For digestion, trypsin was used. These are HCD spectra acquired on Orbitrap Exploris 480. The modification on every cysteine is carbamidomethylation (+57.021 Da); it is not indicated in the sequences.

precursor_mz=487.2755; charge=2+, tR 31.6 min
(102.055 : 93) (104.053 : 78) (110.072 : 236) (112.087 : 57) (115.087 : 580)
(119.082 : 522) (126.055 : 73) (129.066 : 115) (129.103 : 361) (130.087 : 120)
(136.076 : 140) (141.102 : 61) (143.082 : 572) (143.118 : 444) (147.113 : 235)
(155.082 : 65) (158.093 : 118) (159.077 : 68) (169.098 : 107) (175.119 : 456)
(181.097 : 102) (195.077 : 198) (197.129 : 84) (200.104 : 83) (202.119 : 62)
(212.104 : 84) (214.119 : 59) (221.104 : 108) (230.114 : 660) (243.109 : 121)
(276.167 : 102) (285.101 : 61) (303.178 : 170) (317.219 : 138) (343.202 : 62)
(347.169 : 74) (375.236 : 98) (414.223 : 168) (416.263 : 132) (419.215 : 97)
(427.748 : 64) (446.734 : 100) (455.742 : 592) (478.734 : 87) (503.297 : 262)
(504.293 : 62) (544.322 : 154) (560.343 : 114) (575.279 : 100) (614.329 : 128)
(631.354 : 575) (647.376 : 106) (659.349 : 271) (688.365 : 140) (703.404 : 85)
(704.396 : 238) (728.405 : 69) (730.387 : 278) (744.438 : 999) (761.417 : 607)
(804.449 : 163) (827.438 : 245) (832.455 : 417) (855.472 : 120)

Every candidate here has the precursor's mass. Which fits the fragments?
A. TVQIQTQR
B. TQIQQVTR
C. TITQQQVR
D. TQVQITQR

B
Looking at matched b and y ions, we get 2 for A, 8 for B, 1 for C and 4 for D.

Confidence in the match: very high
Assignments:
112.087  imm R-NH3
158.093  y1-NH3
175.119  y1
202.119  a2
212.104  b2-H2O
230.114  b2
276.167  y2
343.202  b3
375.236  y3
427.748  y7-H2O²⁺
503.297  y4
614.329  y5-NH3
631.354  y5
744.438  y6
855.472  y7-NH3
Another precursor seems to contribute: M[Oxidation]PADQLGAR [z=2] - y3 303.178, y4 416.263, y5 544.322, y6 659.349, y7 730.387, y8 827.438